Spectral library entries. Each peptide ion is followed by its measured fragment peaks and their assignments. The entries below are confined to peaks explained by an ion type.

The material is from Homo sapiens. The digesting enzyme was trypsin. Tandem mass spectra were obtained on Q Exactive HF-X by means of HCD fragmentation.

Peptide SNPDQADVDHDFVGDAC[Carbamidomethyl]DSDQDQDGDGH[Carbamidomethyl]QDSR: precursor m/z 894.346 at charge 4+
185.056 24 b2-NH3
202.083 65 b2
213.087 29 int PD
262.151 100 y2
341.145 24 int PDQ
377.178 12 y3
436.187 15 y7 2+
464.696 16 y8 2+
505.240 18 y4
699.314 22 y5
756.340 16 y6
808.810 25 y14 2+
844.075 69 y30 4+
844.326 72 y30 4+ isotope
866.327 15 y15 2+
871.362 16 y7
928.392 16 y8
946.338 11 y16 2+
981.857 20 y17 2+
988.035 20 y26 3+
1011.713 14 y27 3+
1012.052 32 y27 3+ isotope
1039.366 29 y18 2+
1054.417 13 y28 3+
1067.886 31 y19 2+
1092.745 27 y29 3+
1117.414 14 y20 2+
1125.095 36 y30 3+
1125.428 85 y30 3+ isotope
Probability: 85%